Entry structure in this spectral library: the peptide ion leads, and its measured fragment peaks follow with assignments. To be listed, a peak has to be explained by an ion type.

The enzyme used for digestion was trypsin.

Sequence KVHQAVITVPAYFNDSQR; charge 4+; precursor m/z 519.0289
120.08[680] immonium F
136.08[460] immonium Y
169.10[175] int PA
175.12[131] y1
266.13[137] int HQ
390.21[520] y3
479.80[229] b9-H2O++
505.23[345] y4
547.31[113] b5-NH3
564.33[276] b5
602.26[125] y5-NH3
619.28[999] y5
654.37[163] b12++
663.41[199] b6
749.31[202] y6-NH3
766.36[347] y6
776.49[150] b7
859.52[178] b8-H2O
912.39[178] y7-NH3
929.43[149] y7
958.59[170] b9-H2O
976.60[274] b9
1037.06[352] prec++
1144.68[422] b11
Assignment confidence: 0.99

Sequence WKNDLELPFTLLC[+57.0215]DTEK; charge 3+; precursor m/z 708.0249
130.09[220] y1-NH3
346.17[543] int PFT
377.20[210] y3
481.23[212] y8-H2O++
492.23[612] y4
652.25[883] y5
679.35[229] b11++
702.02[228] prec-H2O+++
786.39[619] b6
878.43[999] y7
882.45[559] b7-NH3
968.49[139] y16++
979.46[612] y8
996.52[209] b8
1205.60[292] y10-H2O
1223.62[892] y10
Assignment confidence: 0.99